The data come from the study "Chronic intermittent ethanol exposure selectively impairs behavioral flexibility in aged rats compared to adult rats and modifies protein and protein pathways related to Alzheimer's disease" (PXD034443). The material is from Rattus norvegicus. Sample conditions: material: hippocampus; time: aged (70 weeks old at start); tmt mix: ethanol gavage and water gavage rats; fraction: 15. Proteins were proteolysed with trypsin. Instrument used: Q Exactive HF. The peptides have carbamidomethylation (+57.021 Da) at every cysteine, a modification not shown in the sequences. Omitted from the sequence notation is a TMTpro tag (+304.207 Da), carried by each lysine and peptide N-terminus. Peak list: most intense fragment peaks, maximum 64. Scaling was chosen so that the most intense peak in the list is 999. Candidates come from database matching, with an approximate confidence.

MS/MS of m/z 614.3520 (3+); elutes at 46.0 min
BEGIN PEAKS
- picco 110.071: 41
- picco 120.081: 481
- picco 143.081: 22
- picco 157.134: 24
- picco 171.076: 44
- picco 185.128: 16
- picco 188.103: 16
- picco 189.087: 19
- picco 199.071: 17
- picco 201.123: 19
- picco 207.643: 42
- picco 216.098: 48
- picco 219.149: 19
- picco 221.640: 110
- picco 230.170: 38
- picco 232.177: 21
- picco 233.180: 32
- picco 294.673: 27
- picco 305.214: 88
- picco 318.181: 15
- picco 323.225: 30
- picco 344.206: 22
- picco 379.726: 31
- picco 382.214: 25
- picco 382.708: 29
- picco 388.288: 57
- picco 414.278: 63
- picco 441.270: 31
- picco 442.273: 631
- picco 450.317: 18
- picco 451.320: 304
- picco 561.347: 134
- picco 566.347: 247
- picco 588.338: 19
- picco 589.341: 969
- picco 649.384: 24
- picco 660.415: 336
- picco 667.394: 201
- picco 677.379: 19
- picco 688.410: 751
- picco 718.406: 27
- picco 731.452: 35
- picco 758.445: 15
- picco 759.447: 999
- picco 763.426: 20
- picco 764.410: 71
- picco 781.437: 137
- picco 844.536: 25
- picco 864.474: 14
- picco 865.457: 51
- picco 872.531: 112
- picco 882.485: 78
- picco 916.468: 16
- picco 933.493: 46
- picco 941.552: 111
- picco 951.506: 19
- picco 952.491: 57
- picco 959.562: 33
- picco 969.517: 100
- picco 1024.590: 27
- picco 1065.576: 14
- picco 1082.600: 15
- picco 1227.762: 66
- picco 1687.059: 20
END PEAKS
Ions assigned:
451.320 y1
566.347 y2
667.394 y3
781.437 y4
882.485 y5
969.517 y6
1082.600 y7
442.273 b1
221.640 b1++
589.341 b2
688.410 b3
759.447 b4
872.531 b5
959.562 b6
649.384 y3-H2O
763.426 y4-H2O
764.410 y4-NH3
382.214 y4-H2O++
382.708 y4-NH3++
864.474 y5-H2O
865.457 y5-NH3
951.506 y6-H2O
952.491 y6-NH3
1065.576 y7-NH3
941.552 b6-H2O
414.278 a1
561.347 a2
660.415 a3
731.452 a4
844.536 a5
157.134 int AL-CO
171.076 int ST-H2O
185.128 int AL
188.103 int TN-CO
189.087 int ST
201.123 int LS
216.098 int TN
318.181 int FVA
110.071 immonium H
120.081 immonium F
305.214 intact tag
Putative peptide: HFVALSTNTDK
Est. probability: 0.99
Modifications: only the fixed ones
Monoisotopic mass: 1840.0340 Da
Precursor mass error: +0.1 ppm
Share of listed intensity explained: 91%
Bonds covered: 10 of 10
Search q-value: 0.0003
Protein match: Glucose-6-phosphate isomerase (Gpi, Q6P6V0)
Protein's organism: Rattus norvegicus
Precursor neutral mass: 1840.034 Da
Residues whose order the peaks leave open: none